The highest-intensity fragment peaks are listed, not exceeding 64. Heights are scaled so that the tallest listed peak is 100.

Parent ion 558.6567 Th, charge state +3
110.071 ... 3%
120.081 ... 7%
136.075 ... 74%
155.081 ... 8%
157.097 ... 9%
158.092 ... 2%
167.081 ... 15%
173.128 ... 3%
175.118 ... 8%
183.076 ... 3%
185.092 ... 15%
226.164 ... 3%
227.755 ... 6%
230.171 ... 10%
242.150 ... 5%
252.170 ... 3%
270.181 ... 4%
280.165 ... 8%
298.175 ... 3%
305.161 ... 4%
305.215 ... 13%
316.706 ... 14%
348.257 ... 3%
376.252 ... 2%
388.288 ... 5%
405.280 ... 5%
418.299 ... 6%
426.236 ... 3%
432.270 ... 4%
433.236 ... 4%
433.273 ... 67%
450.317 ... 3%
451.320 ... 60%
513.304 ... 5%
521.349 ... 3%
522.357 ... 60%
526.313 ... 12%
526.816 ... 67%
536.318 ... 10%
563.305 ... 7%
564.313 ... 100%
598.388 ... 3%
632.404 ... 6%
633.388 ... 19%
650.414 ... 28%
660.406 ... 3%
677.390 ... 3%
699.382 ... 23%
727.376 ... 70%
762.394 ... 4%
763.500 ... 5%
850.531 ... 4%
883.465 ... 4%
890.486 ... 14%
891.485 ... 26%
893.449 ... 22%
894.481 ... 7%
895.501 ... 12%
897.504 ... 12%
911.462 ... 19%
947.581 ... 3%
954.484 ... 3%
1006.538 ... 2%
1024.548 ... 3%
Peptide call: [TMTpro]-QMYPSIQAK[TMTpro]
Confidence: very strong, 99%
Other candidates: n/a
Modifications: a TMTpro tag on the N-terminus and a TMTpro tag on K9 | Theoretical neutral mass: 1672.9468 Da | Precursor error: +0.9 ppm | Share of listed intensity explained: 70% | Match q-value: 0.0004 | Protein match: Neurofibromin (NF1, P21359) | Order not shown by the fragments: none
Fragment matches: 451.320 = y1, 226.164 = y1 2+, 522.357 = y2, 650.414 = y3, 763.500 = y4, 850.531 = y5, 947.581 = y6, 433.273 = b1, 564.313 = b2, 727.376 = b3, 911.462 = b5, 1024.548 = b6, 632.404 = y3-H2O, 633.388 = y3-NH3, 893.449 = b5-H2O, 1006.538 = b6-H2O, 405.280 = a1, 536.318 = a2, 699.382 = a3, 883.465 = a5, 157.097 = int(PS-CO), 167.081 = int(PS-H2O), 185.092 = int(PS), 242.150 = int(IQ), 280.165 = int(PSI-H2O), 298.175 = int(PSI), 426.236 = int(PSIQ), 136.075 = imm(Y), 305.215 = intact tag

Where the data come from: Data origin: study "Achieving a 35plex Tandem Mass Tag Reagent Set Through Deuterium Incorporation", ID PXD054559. The biological source of the sample is Homo sapiens. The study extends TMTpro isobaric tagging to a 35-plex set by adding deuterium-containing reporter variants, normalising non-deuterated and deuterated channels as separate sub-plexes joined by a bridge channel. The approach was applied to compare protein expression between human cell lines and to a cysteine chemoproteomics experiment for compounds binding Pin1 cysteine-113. Cleaved with trypsin. The data were collected using HCD fragmentation.